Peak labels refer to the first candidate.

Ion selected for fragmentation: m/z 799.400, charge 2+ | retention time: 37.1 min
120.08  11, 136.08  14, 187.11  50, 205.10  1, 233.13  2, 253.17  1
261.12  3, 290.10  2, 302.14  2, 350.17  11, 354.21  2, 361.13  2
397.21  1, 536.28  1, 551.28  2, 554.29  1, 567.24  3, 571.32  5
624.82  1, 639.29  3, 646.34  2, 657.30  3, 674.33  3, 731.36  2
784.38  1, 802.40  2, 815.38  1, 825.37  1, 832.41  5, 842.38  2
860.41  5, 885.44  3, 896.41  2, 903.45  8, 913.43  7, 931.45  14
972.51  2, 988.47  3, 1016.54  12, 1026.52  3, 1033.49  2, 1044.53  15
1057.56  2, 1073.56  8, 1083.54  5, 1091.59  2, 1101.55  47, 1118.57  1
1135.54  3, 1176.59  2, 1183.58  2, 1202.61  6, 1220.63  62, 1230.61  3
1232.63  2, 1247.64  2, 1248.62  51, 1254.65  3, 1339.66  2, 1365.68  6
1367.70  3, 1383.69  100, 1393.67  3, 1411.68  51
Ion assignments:
- y2, 187.11
- y3, 350.17
- b3, 302.14
- b5, 571.32
- b6, 674.33
- b7, 860.41
- b8, 931.45
- b9, 1044.53
- b10, 1101.55
- b10(2+), 551.28
- b11, 1248.62
- b11(2+), 624.82
- b12, 1411.68
- b4-H2O, 397.21
- b5-NH3, 554.29
- b6-NH3, 657.30
- b8-H2O, 913.43
- b9-H2O, 1026.52
- b10-H2O, 1083.54
- b11-H2O, 1230.61
- b12-H2O, 1393.67
- a6, 646.34
- a7, 832.41
- a8, 903.45
- a9, 1016.54
- a10, 1073.56
- a11, 1220.63
- a12, 1383.69
- GF internal, 205.10
- YP-CO internal, 233.13
- YP internal, 261.12
- CW internal, 290.10
- CWA internal, 361.13
- imm(F), 120.08
- imm(Y), 136.08
Rank 1: EATLRCWALGFYPA
Est. probability: 99%
PTMs: none
Intensity explained: 89%

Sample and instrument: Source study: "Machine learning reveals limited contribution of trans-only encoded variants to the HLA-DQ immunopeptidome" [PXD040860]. Biological source: Homo sapiens. Recorded for this sample: run type: fraction series; strain: IHW09004; material: HLA-homozygous B lymphoblastoid cells; medium: RPMI with 15% fetal bovine serum and sodium pyruvate; extract: HLA-DQ-bound peptides (SPVL3 antibody affinity eluate); fraction: RP-HPLC fraction 26. The experiment did not involve protease digestion of the sample. Acquired on TripleTOF 5600.